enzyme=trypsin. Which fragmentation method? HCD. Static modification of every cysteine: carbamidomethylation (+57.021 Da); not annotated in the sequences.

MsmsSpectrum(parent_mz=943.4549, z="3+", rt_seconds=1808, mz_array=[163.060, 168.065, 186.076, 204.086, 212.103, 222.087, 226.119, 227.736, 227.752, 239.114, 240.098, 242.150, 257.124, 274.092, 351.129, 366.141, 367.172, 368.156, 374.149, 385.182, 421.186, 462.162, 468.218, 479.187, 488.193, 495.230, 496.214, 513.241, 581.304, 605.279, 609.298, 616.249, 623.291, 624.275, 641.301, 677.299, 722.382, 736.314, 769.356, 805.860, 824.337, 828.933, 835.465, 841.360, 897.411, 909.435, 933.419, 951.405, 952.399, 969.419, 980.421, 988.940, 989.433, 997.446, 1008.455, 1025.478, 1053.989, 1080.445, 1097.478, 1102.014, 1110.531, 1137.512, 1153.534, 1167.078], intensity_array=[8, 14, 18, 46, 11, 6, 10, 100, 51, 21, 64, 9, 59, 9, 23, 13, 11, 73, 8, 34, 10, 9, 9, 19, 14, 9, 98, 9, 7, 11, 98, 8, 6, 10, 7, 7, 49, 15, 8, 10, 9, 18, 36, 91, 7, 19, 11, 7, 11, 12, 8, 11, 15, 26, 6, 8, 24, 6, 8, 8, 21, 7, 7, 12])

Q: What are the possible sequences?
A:
1. (-17.03)-QQQQLLIQQQQQQQQQPQQNHMS (almost certain)

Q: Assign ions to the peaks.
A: 374.149 y3 | 488.193 y4 | 616.249 y5 | 841.360 y7 | 421.186 y7++ | 969.419 y8 | 1097.478 y9 | 677.299 y11++ | 933.419 y15++ | 997.446 y16++ | 1053.989 y17++ | 1110.531 y18++ | 1167.078 y19++ | 240.098 b2 | 368.156 b3 | 496.214 b4 | 609.298 b5 | 722.382 b6 | 835.465 b7 | 824.337 y7-NH3 | 951.405 y8-H2O | 952.399 y8-NH3 | 1080.445 y9-NH3 | 988.940 y16-NH3++ | 1102.014 y18-NH3++ | 222.087 b2-H2O | 351.129 b3-NH3 | 479.187 b4-NH3 | 212.103 a2 | 468.218 a4 | 581.304 a5 | 226.119 QP internal | 242.150 QL internal | 257.124 QQ internal | 385.182 QQQ internal | 513.241 QQQQ internal | 605.279 PQQNH internal | 736.314 PQQNHM internal